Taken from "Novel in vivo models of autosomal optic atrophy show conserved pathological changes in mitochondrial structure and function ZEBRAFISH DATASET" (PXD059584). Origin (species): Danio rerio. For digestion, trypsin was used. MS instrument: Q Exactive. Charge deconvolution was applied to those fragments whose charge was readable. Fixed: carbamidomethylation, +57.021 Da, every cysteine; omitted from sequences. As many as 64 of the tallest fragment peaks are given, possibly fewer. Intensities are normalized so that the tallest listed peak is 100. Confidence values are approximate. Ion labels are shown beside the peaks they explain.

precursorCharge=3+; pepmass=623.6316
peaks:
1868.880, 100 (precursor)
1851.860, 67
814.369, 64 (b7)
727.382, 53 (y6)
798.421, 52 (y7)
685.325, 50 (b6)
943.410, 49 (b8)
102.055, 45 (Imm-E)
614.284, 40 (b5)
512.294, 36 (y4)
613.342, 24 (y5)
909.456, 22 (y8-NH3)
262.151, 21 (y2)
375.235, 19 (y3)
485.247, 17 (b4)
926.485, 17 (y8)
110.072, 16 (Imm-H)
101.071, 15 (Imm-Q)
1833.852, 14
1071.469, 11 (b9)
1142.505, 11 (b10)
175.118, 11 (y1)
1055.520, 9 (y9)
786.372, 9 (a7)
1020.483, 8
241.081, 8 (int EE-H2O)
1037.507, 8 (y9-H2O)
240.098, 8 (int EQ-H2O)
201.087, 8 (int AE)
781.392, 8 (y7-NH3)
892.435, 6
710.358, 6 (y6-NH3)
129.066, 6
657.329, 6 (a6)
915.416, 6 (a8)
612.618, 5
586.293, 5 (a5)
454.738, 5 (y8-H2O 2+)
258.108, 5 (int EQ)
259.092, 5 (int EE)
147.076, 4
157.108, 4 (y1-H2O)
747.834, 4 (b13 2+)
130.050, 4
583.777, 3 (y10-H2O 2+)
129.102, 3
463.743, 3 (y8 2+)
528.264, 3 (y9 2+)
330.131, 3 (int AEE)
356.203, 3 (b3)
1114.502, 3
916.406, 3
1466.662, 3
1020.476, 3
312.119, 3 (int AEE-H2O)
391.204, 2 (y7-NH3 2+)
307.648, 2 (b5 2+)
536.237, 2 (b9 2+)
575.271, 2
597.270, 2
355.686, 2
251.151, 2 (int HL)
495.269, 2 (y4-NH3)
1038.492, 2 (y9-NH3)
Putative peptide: RQAEEAEEQANTHLSR, 0.99
Elemental formula: C74H121N27O30; Bonds covered: 13 of 15; Measured neutral mass: 1867.873 Da; Order not fixed by the main ion series: R1-A3